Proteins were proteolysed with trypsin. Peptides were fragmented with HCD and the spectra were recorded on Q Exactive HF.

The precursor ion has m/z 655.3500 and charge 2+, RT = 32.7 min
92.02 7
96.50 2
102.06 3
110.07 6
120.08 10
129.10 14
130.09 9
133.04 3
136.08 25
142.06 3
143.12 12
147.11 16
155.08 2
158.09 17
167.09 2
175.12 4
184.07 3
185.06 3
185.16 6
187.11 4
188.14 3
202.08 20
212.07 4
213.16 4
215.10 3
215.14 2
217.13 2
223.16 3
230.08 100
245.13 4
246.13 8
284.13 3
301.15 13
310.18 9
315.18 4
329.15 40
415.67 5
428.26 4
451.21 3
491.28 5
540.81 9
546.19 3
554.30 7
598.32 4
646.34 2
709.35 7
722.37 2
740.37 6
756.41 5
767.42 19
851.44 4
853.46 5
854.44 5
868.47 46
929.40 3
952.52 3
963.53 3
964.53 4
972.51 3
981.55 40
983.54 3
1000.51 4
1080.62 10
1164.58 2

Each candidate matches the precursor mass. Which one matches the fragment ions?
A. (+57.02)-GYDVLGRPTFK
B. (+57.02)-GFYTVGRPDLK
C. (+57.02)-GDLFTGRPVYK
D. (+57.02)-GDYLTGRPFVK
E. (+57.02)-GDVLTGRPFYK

E, which is (+57.02)-GDVLTGRPFYK.

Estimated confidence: fairly high
What each peak is:
230.08,b2+
868.47,y7+
981.55,y8+
329.15,b3+
136.08,imm(Y)
202.08,a2+
767.42,y6+
147.11,y1+
129.10,y1-H2O+
301.15,a3+
1080.62,y9+
120.08,imm(F)
130.09,y1-NH3+
540.81,y9++
310.18,y2+
554.30,y4+
185.16,VL-CO internal
853.46,b8+
491.28,y8++
1000.51,b9+
598.32,y10++
851.44,y7-NH3+
964.53,y8-NH3+
187.11,DV-CO internal
212.07,b2-H2O+
315.18,TGR internal
245.13,PF internal
213.16,VL internal
428.26,LTGR internal
215.10,DV internal
217.13,PF-CO internal
646.34,parent-H2O++
215.14,LT internal